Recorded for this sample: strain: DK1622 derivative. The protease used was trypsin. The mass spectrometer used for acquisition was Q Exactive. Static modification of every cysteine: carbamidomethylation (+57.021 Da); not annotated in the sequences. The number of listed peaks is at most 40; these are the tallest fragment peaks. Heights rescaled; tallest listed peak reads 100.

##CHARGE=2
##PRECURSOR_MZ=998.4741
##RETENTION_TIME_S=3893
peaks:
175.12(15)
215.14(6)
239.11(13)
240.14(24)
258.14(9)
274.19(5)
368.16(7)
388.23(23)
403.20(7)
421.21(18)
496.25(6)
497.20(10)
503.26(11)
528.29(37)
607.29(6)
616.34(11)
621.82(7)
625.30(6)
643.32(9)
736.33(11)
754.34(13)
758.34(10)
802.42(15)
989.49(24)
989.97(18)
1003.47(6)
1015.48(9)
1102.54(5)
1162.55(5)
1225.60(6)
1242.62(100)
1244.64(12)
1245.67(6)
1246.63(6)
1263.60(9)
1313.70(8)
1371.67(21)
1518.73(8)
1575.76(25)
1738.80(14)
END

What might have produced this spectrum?
EKYGFEPSQQWLDNVR - 90%

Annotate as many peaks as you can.
175.12 (y1), 274.19 (y2), 388.23 (y3), 503.26 (y4), 616.34 (y5), 802.42 (y6), 1242.62 (y10), 621.82 (y10^2+), 1371.67 (y11), 1518.73 (y12), 1575.76 (y13), 1738.80 (y14), 258.14 (b2), 421.21 (b3), 625.30 (b5), 754.34 (b6), 1225.60 (y10-NH3), 240.14 (b2-H2O), 403.20 (b3-H2O), 607.29 (b5-H2O), 736.33 (b6-H2O), 989.97 (p-NH3^2+), 368.16 (int. YGF), 496.25 (int. KYGF), 497.20 (int. YGFE)

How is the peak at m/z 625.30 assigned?
Ion b5 is the peak at m/z 625.30: the first 5 residues (EKYGF), charge 1+.

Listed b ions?
b2, b3, b5 and b6.

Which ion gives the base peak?
It is y10 at m/z 1242.62: the last 10 residues (PSQQWLDNVR), charge 1+.

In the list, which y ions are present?
y1, y2, y3, y4, y5, y6, y10, y11, y12, y13 and y14.